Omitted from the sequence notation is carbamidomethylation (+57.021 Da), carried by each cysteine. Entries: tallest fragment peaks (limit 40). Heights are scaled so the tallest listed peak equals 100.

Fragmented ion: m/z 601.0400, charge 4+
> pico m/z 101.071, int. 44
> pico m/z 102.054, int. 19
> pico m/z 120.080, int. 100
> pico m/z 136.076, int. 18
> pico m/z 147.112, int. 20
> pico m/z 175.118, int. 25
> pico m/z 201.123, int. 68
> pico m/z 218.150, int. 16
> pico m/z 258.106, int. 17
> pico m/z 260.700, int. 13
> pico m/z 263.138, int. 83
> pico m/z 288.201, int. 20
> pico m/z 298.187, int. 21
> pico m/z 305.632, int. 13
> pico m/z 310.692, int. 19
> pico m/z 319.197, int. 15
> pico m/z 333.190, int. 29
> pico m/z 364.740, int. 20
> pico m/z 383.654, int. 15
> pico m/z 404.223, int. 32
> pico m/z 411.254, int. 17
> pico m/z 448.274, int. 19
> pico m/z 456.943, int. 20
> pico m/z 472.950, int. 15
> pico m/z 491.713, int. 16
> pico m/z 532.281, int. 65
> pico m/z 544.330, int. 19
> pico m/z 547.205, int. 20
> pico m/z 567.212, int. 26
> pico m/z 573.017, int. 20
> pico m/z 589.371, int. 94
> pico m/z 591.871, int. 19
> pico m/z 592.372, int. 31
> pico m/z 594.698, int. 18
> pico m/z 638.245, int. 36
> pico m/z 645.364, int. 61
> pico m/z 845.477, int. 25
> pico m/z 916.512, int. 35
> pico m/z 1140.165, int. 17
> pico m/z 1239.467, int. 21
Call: DGHADAAQDTEQFVATVLQAASR - high
PTMs: none
Monoisotopic mass: 2400.1306 Da
Explained intensity: 53%
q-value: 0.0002
Protein: Integrator complex assembly factor BRAT1 (BRAT1, Q6PJG6)
Residues: 622-644
Species: Homo sapiens
Precursor neutral mass: 2400.131 Da
Order not shown by the fragments: D1-A6, D9-Q12, F13-V14, T16-V17, A21-S22
Fragment matches: 101.071: imm. Q, 102.054: imm. E, 120.080: imm. F, 175.118: y1, 201.123: internal TV, 258.106: internal EQ, 333.190: y3, 383.654: b8 2+, 404.223: y4, 532.281: y5, 547.205: b11-H2O 2+, 567.212: b6, 638.245: b7, 645.364: y6, 845.477: y8, 916.512: y9, 1239.467: b12

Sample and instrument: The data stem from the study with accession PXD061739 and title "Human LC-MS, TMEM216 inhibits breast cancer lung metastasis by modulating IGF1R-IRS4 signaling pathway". The specimen is from Homo sapiens. Sample details: strain: 293FT; material: cells; genotype: Flag-TMEM216 expression; treatment: Flag pull-down, bait TMEM216; extract: anti-Flag affinity eluate, SDS-PAGE gel band. The protease used was trypsin. Fragmentation: HCD; instrument: Q Exactive.